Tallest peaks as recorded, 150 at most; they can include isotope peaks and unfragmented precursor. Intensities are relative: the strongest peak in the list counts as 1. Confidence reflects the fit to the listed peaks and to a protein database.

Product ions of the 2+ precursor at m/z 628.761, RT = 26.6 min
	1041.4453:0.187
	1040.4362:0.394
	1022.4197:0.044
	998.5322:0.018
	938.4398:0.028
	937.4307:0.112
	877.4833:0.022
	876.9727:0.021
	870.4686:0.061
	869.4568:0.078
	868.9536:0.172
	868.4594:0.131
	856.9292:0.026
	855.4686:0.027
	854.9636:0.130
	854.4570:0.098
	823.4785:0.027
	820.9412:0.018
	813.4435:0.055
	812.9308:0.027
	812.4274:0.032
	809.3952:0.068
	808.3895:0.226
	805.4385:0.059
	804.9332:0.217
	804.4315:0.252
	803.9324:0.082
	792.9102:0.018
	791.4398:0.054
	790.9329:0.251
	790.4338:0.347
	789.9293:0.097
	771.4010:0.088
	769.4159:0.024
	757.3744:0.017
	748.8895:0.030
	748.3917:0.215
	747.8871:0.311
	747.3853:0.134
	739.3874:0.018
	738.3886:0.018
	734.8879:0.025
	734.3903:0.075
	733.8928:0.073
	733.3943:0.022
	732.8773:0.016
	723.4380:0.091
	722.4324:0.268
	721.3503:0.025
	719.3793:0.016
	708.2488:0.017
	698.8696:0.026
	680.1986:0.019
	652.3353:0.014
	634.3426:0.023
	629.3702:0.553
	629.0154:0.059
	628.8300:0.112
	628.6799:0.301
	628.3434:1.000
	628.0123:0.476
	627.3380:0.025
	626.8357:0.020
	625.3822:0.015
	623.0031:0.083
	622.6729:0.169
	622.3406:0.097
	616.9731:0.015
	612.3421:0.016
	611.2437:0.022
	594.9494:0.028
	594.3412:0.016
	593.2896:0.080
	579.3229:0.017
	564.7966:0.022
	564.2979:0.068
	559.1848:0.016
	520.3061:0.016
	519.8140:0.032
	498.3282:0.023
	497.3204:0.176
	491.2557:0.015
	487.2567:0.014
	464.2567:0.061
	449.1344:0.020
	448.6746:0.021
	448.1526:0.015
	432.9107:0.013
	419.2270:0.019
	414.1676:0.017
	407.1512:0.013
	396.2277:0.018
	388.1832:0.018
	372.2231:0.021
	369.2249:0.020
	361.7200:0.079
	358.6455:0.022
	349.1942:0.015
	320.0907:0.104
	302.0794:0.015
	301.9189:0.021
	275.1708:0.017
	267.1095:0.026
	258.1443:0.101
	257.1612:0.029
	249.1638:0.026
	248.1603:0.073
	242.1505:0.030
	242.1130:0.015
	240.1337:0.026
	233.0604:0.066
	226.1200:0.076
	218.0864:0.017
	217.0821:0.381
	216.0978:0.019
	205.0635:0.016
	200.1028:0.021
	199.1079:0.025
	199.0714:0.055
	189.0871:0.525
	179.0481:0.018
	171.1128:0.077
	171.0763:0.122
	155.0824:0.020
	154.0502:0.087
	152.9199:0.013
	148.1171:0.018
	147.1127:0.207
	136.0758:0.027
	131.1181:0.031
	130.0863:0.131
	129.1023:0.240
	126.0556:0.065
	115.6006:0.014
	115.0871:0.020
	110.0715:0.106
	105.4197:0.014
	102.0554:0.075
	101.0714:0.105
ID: SECESQECITK
Conf.: very strong
Modified residues: none
Calculated mass: 1255.5061 Da
Intensity explained: 27%
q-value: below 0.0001
Source protein: LanC-like protein 2 (Lancl2, Q9JJK2)
Taxon: Mus musculus
Neutral mass: 1255.507 Da
Stretches of unproven order: S1-E2, C8-I9
Peak labels: immonium Q = 101.0714 | immonium E = 102.0554 | y1-H2O+ = 129.1023 | y1-NH3+ = 130.0863 | y1+ = 147.1127 | y1+ isotope = 148.1171 | a2+ = 189.0871 | b2-H2O+ = 199.0714 | b2+ = 217.0821 | b2+ isotope = 218.0864 | y2+ = 248.1603 | y2+ isotope = 249.1638 | b3-H2O+ = 302.0794 | b3+ = 320.0907 | int. CESQ = 448.1526 | b4+ = 449.1344 | y4+ = 464.2567 | y5+ = 593.2896 | y6+ = 721.3503 | y7+ = 808.3895 | y7+ isotope = 809.3952 | y8+ = 937.4307 | y8+ isotope = 938.4398 | y9-H2O+ = 1022.4197 | y9+ = 1040.4362 | y9+ isotope = 1041.4453
Further peaks fit a co-eluting peptide: TSAQVSLTEGHK [z=2] - b4+ = 388.1832 | y7+ = 771.4010 | y8+ = 870.4686 | y9+ = 998.5322

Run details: Taxon: Mus musculus. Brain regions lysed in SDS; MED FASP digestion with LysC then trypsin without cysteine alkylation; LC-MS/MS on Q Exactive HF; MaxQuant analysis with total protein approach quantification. Sample details: strain: C57BL/10J; extract: SDS lysate, MED FASP LysC and trypsin digest. The sample was digested using trypsin. Fragment spectra were generated by HCD and measured on Q Exactive HF.